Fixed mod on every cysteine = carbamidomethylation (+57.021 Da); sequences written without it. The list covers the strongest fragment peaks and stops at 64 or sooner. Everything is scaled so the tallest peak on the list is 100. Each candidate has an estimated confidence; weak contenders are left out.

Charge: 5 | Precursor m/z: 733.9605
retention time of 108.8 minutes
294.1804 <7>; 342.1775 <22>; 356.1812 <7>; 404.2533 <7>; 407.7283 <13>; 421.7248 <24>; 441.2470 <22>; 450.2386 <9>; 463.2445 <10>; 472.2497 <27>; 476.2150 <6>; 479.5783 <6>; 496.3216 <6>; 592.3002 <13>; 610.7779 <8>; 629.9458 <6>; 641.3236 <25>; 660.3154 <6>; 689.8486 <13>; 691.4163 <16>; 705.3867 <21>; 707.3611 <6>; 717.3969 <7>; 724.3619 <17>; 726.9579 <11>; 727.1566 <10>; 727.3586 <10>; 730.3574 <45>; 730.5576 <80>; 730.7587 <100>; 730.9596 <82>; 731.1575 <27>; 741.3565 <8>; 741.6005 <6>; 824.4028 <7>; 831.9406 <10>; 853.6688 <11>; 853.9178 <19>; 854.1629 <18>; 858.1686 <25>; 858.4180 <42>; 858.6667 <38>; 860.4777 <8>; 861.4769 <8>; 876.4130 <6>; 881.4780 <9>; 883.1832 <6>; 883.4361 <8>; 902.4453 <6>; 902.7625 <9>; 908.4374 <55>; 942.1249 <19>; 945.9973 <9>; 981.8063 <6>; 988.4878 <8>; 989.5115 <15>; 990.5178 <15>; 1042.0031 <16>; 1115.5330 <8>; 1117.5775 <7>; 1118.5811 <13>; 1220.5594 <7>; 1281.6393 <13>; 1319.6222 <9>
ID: not identified
Neutral mass: 3664.766 Da

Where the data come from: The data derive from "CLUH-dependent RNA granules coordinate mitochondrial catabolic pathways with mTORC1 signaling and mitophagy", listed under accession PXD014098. The sample analysed here came from Mus musculus. Conditions of this sample: material: primary hepatocytes; genotype: liver-specific Cluh knockout. For digestion, trypsin was used. These are HCD spectra acquired on Q Exactive.